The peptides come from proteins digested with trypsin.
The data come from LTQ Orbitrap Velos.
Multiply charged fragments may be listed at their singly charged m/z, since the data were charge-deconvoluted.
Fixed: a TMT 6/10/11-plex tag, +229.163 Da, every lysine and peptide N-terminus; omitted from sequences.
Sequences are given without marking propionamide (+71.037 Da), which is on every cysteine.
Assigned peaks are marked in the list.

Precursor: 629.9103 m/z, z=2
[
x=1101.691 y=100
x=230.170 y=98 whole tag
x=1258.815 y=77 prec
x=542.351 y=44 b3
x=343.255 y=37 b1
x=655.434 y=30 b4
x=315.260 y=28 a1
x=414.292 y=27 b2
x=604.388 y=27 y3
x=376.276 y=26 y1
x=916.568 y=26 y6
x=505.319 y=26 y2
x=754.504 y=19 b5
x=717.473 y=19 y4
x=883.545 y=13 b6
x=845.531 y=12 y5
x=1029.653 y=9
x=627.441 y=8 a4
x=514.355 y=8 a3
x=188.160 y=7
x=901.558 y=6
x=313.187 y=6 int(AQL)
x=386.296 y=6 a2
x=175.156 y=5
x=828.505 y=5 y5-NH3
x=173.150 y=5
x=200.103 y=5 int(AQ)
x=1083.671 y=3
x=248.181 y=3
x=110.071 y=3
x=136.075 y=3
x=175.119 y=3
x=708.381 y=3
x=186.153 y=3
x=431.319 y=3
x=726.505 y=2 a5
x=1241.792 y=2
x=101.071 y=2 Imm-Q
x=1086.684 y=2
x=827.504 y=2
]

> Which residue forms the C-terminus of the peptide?
K (lysine).

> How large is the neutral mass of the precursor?
Applying (m/z − 1.00728) × 2 yields 1257.806 Da.

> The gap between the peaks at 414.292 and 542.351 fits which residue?
That is a gap of 128.059, so it matches glutamine (Q) (residue mass 128.059).

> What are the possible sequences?
LAQLVEK
Assignment confidence: almost certain

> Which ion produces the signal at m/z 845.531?
m/z 845.531 is y5: the last 5 residues (QLVEK), charge 1+.

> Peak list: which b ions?
b1, b2, b3, b4, b5 and b6.